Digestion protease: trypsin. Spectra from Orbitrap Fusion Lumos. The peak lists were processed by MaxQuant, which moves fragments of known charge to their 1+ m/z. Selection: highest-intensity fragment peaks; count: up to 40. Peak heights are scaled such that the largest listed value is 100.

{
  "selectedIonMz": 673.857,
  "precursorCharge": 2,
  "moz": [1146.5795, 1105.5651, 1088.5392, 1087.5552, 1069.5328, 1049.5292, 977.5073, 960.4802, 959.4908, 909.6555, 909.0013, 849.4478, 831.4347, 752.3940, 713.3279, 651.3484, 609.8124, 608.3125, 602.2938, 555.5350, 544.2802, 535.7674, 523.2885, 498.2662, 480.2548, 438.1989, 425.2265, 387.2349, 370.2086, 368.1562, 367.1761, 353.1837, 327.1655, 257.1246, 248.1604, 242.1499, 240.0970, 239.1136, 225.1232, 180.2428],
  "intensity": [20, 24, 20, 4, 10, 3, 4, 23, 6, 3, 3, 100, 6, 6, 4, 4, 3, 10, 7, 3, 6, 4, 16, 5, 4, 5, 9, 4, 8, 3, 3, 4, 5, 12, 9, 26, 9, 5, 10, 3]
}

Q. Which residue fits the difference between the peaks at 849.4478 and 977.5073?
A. Peak-to-peak difference 128.0595; matches glutamine (Q), residue mass 128.0586.

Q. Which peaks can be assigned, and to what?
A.
  225.1232 b_2-17
  242.1499 b_2
  248.1604 y_2
  257.1246 int QQ
  327.1655 int QPT
  353.1837 b_3-17
  370.2086 b_3
  425.2265 y_7^2+
  480.2548 b_4-18
  498.2662 b_4
  523.2885 y_4
  544.2802 y_9-18^2+
  602.2938 int PTQFQ
  608.3125 y_10-18^2+
  651.3484 y_5
  752.3940 y_6
  831.4347 y_7-18
  849.4478 y_7
  959.4908 y_8-18
  960.4802 y_8-17
  977.5073 y_8
  1087.5552 y_9-18
  1088.5392 y_9-17
  1105.5651 y_9

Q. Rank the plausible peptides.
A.
- IQQQPTQFQTK: 99%

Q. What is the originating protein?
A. RNA-binding protein MRN1 (MRN1, Q08925), residues 101 to 111.

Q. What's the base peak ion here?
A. m/z 849.4478 represents y_7, namely the last 7 residues (PTQFQTK), charge 1+.

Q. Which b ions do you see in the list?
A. b2, b3 and b4.

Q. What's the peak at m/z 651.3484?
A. m/z 651.3484: y_5, the last 5 residues (QFQTK), charge 1+.